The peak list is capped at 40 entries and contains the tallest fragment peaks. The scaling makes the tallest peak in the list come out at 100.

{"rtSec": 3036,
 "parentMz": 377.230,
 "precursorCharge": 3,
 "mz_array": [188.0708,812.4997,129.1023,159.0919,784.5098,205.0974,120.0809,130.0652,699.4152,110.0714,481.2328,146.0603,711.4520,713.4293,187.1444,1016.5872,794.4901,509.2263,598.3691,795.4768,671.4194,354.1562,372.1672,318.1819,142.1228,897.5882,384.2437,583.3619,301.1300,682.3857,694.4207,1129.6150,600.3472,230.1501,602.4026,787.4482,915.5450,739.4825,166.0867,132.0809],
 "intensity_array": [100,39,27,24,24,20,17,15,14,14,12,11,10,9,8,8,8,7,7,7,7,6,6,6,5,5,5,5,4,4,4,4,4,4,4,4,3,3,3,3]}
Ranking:
* ITKNKQVLW (very strong, 99%)
PTMs: none
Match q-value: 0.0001
Source protein: Signal transducer and activator of transcription 1-alpha/beta (STAT1, P42224)
Residues: 294-302
Observed mass: 1128.668 Da
What each peak is: 812.4997 [b7], 159.0919 [immonium W], 784.5098 [a7], 205.0974 [y1], 713.4293 [b6], 187.1444 [a2], 1016.5872 [y8], 794.4901 [b7-H2O], 795.4768 [b7-NH3], 318.1819 [y2], 787.4482 [y6], 915.5450 [y7]

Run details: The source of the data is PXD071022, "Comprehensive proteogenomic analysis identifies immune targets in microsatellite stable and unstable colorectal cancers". The specimen is from Homo sapiens. Conditions of this sample: material: primary tumor tissue (colon); clinical group: colorectal adenocarcinoma; extract: HLA class I peptides (W6/32 immunoprecipitation). Data were acquired on peptides that had not been treated with a protease. These spectra were measured on Orbitrap Ascend.